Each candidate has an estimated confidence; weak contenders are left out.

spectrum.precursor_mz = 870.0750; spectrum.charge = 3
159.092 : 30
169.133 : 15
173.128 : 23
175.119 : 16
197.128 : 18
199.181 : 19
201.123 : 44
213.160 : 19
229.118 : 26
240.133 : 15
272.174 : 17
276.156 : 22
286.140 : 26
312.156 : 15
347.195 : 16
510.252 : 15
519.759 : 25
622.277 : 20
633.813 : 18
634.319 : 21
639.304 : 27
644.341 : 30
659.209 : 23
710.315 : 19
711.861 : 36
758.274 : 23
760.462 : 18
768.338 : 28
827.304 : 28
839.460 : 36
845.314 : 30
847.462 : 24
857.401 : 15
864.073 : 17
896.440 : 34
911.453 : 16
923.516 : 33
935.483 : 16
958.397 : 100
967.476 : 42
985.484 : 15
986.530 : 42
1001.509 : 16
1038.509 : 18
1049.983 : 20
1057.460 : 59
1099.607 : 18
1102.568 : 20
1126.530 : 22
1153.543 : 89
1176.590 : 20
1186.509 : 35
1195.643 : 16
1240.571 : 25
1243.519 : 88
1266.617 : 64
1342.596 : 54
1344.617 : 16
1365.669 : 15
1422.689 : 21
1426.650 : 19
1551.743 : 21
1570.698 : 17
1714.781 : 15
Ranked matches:
1) C(pyrocam)REDDVSLVEGVLDAAKEEYAEK (prob. 70%)
Precursor neutral mass: 2607.203 Da
Marked peaks: 173.128 -> internal SL-CO | 201.123 -> internal SL | 213.160 -> internal LV | 229.118 -> internal VE | 276.156 -> y2 | 286.140 -> internal VEG | 347.195 -> y3 | 510.252 -> y4 | 519.759 -> y9++ | 622.277 -> b11++ | 633.813 -> y11++ | 634.319 -> y11++ isotope | 639.304 -> y5 | 659.209 -> b5 | 711.861 -> y13++ | 758.274 -> b6 | 768.338 -> y6 | 827.304 -> b7-H2O | 845.314 -> b7 | 864.073 -> p-H2O+++ | 896.440 -> y7 | 958.397 -> b8 | 967.476 -> y8 | 1038.509 -> y9 | 1049.983 -> b19++ | 1057.460 -> b9 | 1153.543 -> y10 | 1186.509 -> b10 | 1243.519 -> b11 | 1266.617 -> y11 | 1342.596 -> b12 | 1365.669 -> y12 | 1422.689 -> y13 | 1551.743 -> y14 | 1570.698 -> b14

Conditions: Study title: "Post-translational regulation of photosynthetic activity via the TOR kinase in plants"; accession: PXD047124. The specimen is from Nicotiana benthamiana. Conditions of this sample: material: leaf; treatment: biotin labelling; time: 2 h; extract: streptavidin enrichment of biotinylated proteins. The digest was prepared with trypsin. Run on Q Exactive, fragmented with HCD.